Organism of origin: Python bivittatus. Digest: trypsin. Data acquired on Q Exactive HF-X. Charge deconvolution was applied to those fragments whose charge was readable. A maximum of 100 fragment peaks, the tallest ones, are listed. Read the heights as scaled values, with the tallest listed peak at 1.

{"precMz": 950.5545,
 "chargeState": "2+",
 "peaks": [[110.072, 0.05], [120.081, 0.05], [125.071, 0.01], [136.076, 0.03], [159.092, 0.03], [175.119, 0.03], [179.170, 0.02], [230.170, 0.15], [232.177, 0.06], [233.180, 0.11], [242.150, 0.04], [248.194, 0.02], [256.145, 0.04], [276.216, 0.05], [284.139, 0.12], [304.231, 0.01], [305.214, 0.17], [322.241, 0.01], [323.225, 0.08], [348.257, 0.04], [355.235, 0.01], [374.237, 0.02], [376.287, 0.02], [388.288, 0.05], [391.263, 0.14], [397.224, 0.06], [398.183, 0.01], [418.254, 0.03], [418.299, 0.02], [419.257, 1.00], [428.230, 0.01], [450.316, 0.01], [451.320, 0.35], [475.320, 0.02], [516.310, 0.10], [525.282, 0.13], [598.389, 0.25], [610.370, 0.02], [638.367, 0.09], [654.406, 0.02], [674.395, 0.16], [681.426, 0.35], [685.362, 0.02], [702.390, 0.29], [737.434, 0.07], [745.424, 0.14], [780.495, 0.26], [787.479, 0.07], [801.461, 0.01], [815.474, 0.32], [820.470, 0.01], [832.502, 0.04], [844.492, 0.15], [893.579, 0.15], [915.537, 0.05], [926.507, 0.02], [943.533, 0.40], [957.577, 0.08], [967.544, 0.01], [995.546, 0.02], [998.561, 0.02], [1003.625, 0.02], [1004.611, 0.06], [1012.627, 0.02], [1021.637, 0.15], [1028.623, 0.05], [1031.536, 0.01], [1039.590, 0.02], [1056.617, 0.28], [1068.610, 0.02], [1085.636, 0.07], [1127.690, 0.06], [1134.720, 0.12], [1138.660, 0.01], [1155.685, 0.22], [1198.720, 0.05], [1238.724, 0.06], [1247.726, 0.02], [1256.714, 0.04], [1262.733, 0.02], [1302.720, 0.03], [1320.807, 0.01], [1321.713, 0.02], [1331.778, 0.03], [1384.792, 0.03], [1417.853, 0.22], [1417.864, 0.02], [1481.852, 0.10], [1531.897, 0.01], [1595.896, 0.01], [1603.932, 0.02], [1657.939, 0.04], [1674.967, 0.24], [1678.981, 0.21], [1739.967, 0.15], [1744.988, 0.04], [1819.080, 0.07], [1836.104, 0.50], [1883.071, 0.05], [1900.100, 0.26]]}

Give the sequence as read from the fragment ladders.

Since the precursor at m/z 950.5545 has charge 2+, its neutral mass is 1899.094 Da.

y ions: C-terminus first, starting mass water plus a proton (19.018):
y1 451.320: +432.302 = K(+304.21)
y2 598.389: +147.069 = F
y3 745.424: +147.035 = M(+15.99)
y4 844.492: +99.068 = V
y5 957.577: +113.085 = L/I
y6 1085.636: +128.059 = Q
y7 1198.720: +113.084 = L/I
y8 1384.792: +186.072 = W
y9 1481.852: +97.060 = P
MH+ - last y ion: 418.25 = N with the terminal +304.21

b ions, from the N-terminus, starting at a proton (1.007):
b1 419.257: +418.250 = N with the terminal +304.21
b2 516.310: +97.053 = P
b3 702.390: +186.080 = W
b4 815.474: +113.084 = L/I
b5 943.533: +128.059 = Q
b6 1056.617: +113.084 = L/I
b7 1155.685: +99.068 = V
b8 1302.720: +147.035 = M(+15.99)
From the last b ion to the whole peptide (MH+ - H2O): 579.37 = possibly F + K(+304.21) (order not shown)

The spectrum matches (tmtpro)-NPWLQIVM(ox)FK(tmtpro), whose calculated mass is 1899.094 Da. These steps cannot tell L from I.

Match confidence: 99%
Fragment matches:
  120.081 immonium F
  159.092 immonium W
  242.150 int(LQ)
  256.145 int(PW-CO)
  284.139 int(PW)
  305.214 cleaved tag
  355.235 int(LQI)
  391.263 a1
  397.224 int(PWL)
  419.257 b1
  428.230 int(WLQ)
  451.320 y1
  516.310 b2
  525.282 int(PWLQ)
  598.389 y2
  638.367 int(PWLQI)
  674.395 a3
  681.426 y3-CH4SO
  685.362 b3-NH3
  702.390 b3
  737.434 int(PWLQIV)
  745.424 y3
  780.495 y4-CH4SO
  787.479 a4
  815.474 b4
  844.492 y4
  893.579 y5-CH4SO
  915.537 a5
  926.507 b5-NH3
  943.533 b5
  957.577 y5
  1021.637 y6-CH4SO
  1028.623 a6
  1039.590 b6-NH3
  1056.617 b6
  1068.610 y6-NH3
  1085.636 y6
  1127.690 a7
  1134.720 y7-CH4SO
  1138.660 b7-NH3
  1155.685 b7
  1198.720 y7
  1238.724 b8-CH4SO
  1302.720 b8
  1320.807 y8-CH4SO
  1384.792 y8
  1417.853 y9-CH4SO
  1481.852 y9
  1900.100 parent